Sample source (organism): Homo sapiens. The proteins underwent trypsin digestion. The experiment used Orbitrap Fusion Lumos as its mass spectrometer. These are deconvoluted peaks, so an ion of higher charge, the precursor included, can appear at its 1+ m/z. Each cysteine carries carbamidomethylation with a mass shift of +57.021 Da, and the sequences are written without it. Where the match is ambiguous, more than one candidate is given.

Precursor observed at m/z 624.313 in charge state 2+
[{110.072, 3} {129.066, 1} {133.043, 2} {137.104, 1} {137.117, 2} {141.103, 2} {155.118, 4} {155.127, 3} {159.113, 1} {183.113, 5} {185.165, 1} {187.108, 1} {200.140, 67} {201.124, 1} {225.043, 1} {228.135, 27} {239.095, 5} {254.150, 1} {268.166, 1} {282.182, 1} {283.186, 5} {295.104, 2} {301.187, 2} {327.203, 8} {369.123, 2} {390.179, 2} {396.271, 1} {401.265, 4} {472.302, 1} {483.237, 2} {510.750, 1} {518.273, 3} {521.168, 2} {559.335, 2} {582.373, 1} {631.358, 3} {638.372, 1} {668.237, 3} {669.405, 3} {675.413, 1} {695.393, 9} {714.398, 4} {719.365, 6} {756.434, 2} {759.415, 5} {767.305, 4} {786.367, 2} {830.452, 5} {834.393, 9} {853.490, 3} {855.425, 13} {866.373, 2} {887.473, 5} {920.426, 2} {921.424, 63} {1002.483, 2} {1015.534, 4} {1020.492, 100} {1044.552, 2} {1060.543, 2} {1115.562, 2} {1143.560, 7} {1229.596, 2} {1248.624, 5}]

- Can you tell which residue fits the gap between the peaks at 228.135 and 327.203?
  Subtraction gives 99.068, which matches the residue mass of valine (V) (99.068).

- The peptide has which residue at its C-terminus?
  Lysine (K)

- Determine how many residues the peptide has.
  The peptide has 11 residues.

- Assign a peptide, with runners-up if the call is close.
  NIVSDCSAFVK[Label:13C(6)15N(2)] - 99%

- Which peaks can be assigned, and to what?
    155.127 y1
  401.265 y3
  472.302 y4
  559.335 y5
  719.365 y6
  834.393 y7
  921.424 y8
  1020.492 y9
  510.750 y9++
  228.135 b2
  327.203 b3
  137.117 y1-H2O
  1002.483 y9-H2O
  1115.562 y10-H2O
  200.140 a2
  159.113 int VS-CO
  187.108 int VS
  133.043 imm C(cam)

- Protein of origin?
  Long-chain-fatty-acid--CoA ligase 1 (ACSL1, P33121), residues 292 to 302.

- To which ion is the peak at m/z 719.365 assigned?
  Identity of m/z 719.365: y6 - the last 6 residues (CSAFVK), charge 1+.

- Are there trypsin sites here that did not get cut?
  None were missed.